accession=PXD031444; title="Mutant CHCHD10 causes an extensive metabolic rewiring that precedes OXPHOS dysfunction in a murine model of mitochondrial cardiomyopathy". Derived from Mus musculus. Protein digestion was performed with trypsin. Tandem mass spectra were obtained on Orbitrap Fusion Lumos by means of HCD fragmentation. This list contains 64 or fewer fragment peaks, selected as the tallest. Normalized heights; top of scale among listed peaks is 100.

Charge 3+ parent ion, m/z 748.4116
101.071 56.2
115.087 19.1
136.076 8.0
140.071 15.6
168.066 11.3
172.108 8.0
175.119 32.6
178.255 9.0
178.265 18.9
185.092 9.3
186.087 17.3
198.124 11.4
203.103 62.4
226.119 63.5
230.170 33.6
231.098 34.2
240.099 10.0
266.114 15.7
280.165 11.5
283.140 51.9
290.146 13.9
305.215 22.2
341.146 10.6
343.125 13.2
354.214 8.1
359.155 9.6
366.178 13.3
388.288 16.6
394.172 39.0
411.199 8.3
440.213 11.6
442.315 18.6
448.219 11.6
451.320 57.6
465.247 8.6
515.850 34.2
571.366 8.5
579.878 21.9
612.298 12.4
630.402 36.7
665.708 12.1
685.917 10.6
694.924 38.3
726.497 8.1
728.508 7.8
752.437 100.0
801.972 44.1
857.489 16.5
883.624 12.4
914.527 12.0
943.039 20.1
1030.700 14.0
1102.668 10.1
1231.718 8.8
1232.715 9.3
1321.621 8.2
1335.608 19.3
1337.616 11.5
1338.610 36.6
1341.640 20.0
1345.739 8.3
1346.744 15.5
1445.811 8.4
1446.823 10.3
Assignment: TEQGPQVDETQFK[TMTpro]K[TMTpro]
Est. probability: 99%
Runners-up: none found
Chemical formula: C86[13C]14H161N21[15N]4O32 | Monoisotopic mass: 2242.2091 Da | Source protein: Aldehyde dehydrogenase, mitochondrial (Aldh2, P47738) | Protein's organism: Mus musculus | Measured neutral mass: 2242.213 Da | Order not fixed by the main ion series: T1-E2, P5-Q6
Assignments:
101.071 56.2 [imm(Q)]
115.087 19.1 [?]
136.076 8.0 [?]
140.071 15.6 [?]
168.066 11.3 [?]
172.108 8.0 [?]
175.119 32.6 [?]
178.255 9.0 [?]
178.265 18.9 [?]
185.092 9.3 [?]
186.087 17.3 [QG internal]
198.124 11.4 [PQ-CO internal]
203.103 62.4 [a2]
226.119 63.5 [PQ internal]
230.170 33.6 [?]
231.098 34.2 [b2]
240.099 10.0 [?]
266.114 15.7 [?]
280.165 11.5 [?]
283.140 51.9 [QGP internal]
290.146 13.9 [?]
305.215 22.2 [whole tag]
341.146 10.6 [b3-H2O]
343.125 13.2 [?]
354.214 8.1 [?]
359.155 9.6 [b3]
366.178 13.3 [?]
388.288 16.6 [?]
394.172 39.0 [?]
411.199 8.3 [QGPQ internal]
440.213 11.6 [PQVD internal]
442.315 18.6 [y2 2+]
448.219 11.6 [?]
451.320 57.6 [y1]
465.247 8.6 [?]
515.850 34.2 [y3 2+]
571.366 8.5 [y4-NH3 2+]
579.878 21.9 [y4 2+]
612.298 12.4 [?]
630.402 36.7 [y5 2+]
665.708 12.1 [?]
685.917 10.6 [y6-H2O 2+]
694.924 38.3 [y6 2+]
726.497 8.1 [?]
728.508 7.8 [?]
752.437 100.0 [y7 2+]
801.972 44.1 [y8 2+]
857.489 16.5 [y9-NH3 2+]
883.624 12.4 [y2]
914.527 12.0 [y10 2+]
943.039 20.1 [y11 2+]
1030.700 14.0 [y3]
1102.668 10.1 [?]
1231.718 8.8 [?]
1232.715 9.3 [?]
1321.621 8.2 [?]
1335.608 19.3 [?]
1337.616 11.5 [?]
1338.610 36.6 [?]
1341.640 20.0 [?]
1345.739 8.3 [?]
1346.744 15.5 [?]
1445.811 8.4 [?]
1446.823 10.3 [?]